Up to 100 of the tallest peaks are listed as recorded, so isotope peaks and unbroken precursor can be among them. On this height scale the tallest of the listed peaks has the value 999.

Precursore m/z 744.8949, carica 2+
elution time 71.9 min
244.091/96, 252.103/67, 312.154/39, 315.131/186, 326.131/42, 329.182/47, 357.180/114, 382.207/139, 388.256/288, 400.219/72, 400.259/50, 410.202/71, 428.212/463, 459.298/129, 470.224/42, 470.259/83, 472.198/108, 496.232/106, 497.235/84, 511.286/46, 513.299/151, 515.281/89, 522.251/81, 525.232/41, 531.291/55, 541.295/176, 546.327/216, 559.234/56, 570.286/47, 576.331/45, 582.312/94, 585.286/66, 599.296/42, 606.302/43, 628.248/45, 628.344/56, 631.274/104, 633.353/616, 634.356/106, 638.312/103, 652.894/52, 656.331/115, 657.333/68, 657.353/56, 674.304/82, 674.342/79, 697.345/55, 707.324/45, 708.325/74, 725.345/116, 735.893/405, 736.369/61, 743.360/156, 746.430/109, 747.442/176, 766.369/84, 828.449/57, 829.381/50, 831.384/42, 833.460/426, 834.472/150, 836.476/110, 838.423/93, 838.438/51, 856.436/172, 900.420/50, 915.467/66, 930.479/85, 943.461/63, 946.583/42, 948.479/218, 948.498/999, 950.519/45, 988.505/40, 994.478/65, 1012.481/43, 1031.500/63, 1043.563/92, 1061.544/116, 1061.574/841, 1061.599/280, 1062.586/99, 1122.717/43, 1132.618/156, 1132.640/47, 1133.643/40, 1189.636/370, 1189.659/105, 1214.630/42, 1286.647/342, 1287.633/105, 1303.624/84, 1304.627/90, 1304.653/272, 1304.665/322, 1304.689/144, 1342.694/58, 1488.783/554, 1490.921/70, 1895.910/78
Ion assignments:
* 948.498 = y9
* 1061.574 = y10
* 633.353 = y6
* 1488.783 = p
* 428.212 = b5
* 833.460 = y8
* 735.893 = p-H2O 2+
* 1189.636 = y12
* 1286.647 = y13-H2O
* 1304.665 = y13
* 388.256 = y3
* 546.327 = y5
* 541.295 = b6
* 856.436 = b9
* 1132.618 = y11
* 513.299 = a6
* 459.298 = y4
* 725.345 = b8-H2O
* 656.331 = b7
* 357.180 = b4
* 634.356 = y6 M+1
* 1287.633 = y13-NH3
* 638.312 = b7-H2O
* 1062.586 = y10 M+1
* 244.091 = DGA internal
* 1043.563 = y10-H2O
* 930.479 = y9-H2O
* 400.219 = a5
* 410.202 = b5-H2O
* 657.333 = b7 M+1
* 943.461 = b10
* 736.369 = p-NH3 2+
* 1342.694 = b14
* 828.449 = a9
* 531.291 = y10 2+
* 838.438 = b9-H2O
* 329.182 = a4
* 1012.481 = b11-H2O
* 1214.630 = b13
Candidates, best first: {"ALDGALDSISSALQK": 0.99}
Mass error: -5.3 ppm
Share of listed intensity explained: 62%
Bond coverage: 12 of 14
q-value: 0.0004
Order not shown by the fragments: A1-L2, S8-I9

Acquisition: The proteins were cleaved with trypsin. Instrument | timsTOF Pro.